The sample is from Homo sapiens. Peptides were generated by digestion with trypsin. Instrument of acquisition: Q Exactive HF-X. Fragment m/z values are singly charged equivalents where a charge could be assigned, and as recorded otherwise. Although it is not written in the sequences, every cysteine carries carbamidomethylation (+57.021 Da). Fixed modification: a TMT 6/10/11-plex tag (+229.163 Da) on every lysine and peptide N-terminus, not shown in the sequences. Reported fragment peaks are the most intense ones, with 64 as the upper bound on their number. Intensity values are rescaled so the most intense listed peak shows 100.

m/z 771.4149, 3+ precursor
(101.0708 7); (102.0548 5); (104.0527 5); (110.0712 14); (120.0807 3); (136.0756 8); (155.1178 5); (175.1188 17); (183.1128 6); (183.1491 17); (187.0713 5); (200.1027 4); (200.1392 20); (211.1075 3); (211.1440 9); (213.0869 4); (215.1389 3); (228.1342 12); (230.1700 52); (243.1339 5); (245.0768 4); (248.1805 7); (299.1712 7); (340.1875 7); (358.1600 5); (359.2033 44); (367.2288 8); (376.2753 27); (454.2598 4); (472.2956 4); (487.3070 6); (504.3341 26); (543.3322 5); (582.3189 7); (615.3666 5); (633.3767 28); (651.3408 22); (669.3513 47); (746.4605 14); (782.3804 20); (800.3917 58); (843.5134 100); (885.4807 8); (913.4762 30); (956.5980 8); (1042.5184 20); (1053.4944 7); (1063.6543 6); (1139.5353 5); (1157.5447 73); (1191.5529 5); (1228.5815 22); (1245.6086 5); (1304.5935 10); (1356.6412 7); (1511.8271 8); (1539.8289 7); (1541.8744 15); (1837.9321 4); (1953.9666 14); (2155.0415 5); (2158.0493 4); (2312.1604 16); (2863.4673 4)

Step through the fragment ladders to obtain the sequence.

Precursor m/z = 771.4149, charge = 3+, neutral mass = 2311.223 Da.

The y-ion series, read from the C-terminus, with a start of 19.018 (water plus a proton):
y1 376.2753: +357.2575 = K(+229.16)
y2 504.3341: +128.0588 = Q
y3 633.3767: +129.0426 = E
y4 746.4605: +113.0838 = L/I
y5 843.5134: +97.0529 = P
y6 956.5980: +113.0846 = L/I
End of the y ladder to MH+: 1355.63 = a stretch that the mass alone does not identify

b series | from N-terminus | start H+ (1.007):
b1 367.2288: +366.2215 = H with the terminal +229.16
b2 454.2598: +87.0310 = S
b3 582.3189: +128.0591 = Q
b4 669.3513: +87.0324 = S
b5 800.3917: +131.0404 = M
b6 913.4762: +113.0845 = L/I
b7 1042.5184: +129.0422 = E
b8 1157.5447: +115.0263 = D
b9 1228.5815: +71.0368 = A
b10 1356.6412: +128.0597 = Q

The matching peptide is HSQSMIEDAQLPLEQK; 2311.225 Da is its calculated mass. These steps cannot tell L from I.

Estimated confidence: very strong, 99%
Peaks accounted for: 843.5134 y5, 1157.5447 b8, 800.3917 b5, 230.1700 intact tag, 669.3513 b4, 913.4762 b6, 633.3767 y3, 376.2753 y1, 504.3341 y2, 651.3408 b4-H2O, 1228.5815 b9, 1042.5184 b7, 782.3804 b5-H2O, 183.1491 internal LP-CO, 110.0712 immonium H, 746.4605 y4, 211.1440 internal LP, 367.2288 b1, 885.4807 a6, 956.5980 y6, 340.1875 internal PLE, 1356.6412 b10, 101.0708 immonium Q, 582.3189 b3, 487.3070 y2-NH3, 1139.5353 b8-H2O, 615.3666 y3-H2O, 243.1339 internal IE, 358.1600 internal IED, 102.0548 immonium E, 104.0527 immonium M, 187.0713 internal DA, 454.2598 b2, 245.0768 internal ED, 200.1027 internal AQ, 215.1389 internal IE-CO